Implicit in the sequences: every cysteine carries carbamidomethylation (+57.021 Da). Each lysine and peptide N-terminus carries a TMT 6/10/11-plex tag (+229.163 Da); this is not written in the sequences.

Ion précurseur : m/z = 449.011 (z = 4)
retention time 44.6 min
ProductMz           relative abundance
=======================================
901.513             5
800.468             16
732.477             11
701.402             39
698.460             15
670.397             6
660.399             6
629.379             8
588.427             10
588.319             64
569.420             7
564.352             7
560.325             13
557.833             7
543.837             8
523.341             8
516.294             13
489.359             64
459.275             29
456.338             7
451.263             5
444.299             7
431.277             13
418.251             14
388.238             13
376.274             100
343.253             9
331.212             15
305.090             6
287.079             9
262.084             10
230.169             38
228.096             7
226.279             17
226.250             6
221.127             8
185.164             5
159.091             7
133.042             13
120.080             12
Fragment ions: Imm-C(cam) (133.042), intact tag (230.169), int(TC) (262.084), int(CGS-H2O) (287.079), int(CGS) (305.090), b1+ (331.212), y1+ (376.274), b2+ (388.238), a3+ (431.277), b3+ (459.275), y2+ (489.359), a4+ (560.325), b4+ (588.319), y3+ (588.427), b5+ (701.402), y5+ (732.477), b6+ (800.468), b7+ (901.513)
Peptide: TGAELVTCGSVLK [firm, 99%]
Mods: only the fixed ones
Formula: C72[13C]8H139N17[15N]2O24S
Intensity explained: 71%
Backbone bonds with an ion: 11 of 12
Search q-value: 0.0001
Order not shown by the fragments: G9-S10

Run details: The analysed material came from Homo sapiens. Sample conditions: strain: SaOS-2; material: osteosarcoma cells; tmt mix: MST4 overexpression and empty vector control, three replicates each. Digestion enzyme: trypsin. The fragmentation method was HCD, and the measurements were made on Orbitrap Fusion.